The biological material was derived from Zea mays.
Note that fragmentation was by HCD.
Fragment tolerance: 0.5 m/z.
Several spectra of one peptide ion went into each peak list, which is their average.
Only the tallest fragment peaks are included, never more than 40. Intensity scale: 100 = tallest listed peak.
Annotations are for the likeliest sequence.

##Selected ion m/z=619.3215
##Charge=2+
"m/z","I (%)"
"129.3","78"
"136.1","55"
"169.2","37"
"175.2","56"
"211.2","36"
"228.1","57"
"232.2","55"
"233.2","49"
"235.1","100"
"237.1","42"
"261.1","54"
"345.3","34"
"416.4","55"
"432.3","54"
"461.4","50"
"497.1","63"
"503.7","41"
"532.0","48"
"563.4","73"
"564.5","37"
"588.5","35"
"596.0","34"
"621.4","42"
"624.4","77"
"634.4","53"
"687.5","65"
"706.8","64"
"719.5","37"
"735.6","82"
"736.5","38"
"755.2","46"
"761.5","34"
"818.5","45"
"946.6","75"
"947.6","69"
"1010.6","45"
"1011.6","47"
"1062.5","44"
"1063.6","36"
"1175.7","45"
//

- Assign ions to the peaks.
  175.2 y(1) +R, 232.2 y(2) +G, 345.3 y(3) +L, 416.4 y(4) +A, 563.4 y(5) +F, 634.4 y(6) +A, 735.6 y(7) +T, 1010.6 y(9) +QM[Oxidation], 228.1 b(2) +VQ, 211.2 b(2)-NH3, 736.5 y(7) iso1

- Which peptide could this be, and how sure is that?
  1. VQQM[Oxidation]TAFALGR, 99%

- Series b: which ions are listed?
  b2.

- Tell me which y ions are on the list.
  y1, y2, y3, y4, y5, y6, y7 and y9.

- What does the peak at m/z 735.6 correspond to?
  mz=735.6; ion=y(7); description=the last 7 residues (TAFALGR), charge 1+